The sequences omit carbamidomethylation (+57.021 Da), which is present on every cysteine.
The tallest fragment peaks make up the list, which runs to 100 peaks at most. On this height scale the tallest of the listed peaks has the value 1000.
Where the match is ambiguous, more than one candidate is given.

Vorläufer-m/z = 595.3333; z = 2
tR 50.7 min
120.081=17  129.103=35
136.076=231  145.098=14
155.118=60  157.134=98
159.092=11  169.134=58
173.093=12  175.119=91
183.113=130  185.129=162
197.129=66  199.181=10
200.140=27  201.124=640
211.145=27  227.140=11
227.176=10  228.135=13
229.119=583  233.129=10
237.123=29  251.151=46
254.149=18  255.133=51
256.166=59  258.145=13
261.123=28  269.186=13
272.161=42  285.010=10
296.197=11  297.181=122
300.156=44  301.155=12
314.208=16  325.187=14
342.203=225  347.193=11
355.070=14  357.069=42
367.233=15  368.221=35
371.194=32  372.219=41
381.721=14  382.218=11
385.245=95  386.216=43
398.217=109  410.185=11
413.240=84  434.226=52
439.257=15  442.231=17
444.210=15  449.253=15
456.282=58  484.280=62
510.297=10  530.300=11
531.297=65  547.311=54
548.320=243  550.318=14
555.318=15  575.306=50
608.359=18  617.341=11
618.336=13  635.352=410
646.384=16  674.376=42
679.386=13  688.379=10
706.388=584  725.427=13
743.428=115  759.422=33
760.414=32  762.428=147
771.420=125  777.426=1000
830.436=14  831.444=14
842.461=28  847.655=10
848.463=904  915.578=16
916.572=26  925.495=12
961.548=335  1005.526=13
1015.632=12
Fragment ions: 136.08 Y immonium; 157.13 int LA-28; 175.12 y1; 185.13 int LA; 199.18 int IL-28; 201.12 a2; 227.18 int IL; 229.12 b2; 233.13 int PY-28; 256.17 int LAA; 261.12 int PY; 314.21 a3; 342.20 b3; 385.25 a4; 413.24 b4; 456.28 a5; 484.28 b5; 531.30 y4-17; 548.32 y4; 555.32 b6; 617.34 y5-18; 635.35 y5; 688.38 y6-18; 706.39 y6; 759.42 y7-18; 777.43 y7; 831.44 y8-17; 848.46 y8; 961.55 y9
Possible sequences: {"N(deam)ILAAASPYIR": "high, 99%"}
Modifications: deamidation on N1
Chemical formula: C54H88N14O16
Theoretical neutral mass: 1188.6503 Da
Precursor error: +1.5 ppm
Bonds covered: 7 of 10
Taxon: Homo sapiens
Neutral mass: 1188.652 Da
Stretches of unproven order: N1-I2, P8-I10

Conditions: Species: Homo sapiens. Digestion was done with trypsin. Spectra were acquired by HCD fragmentation.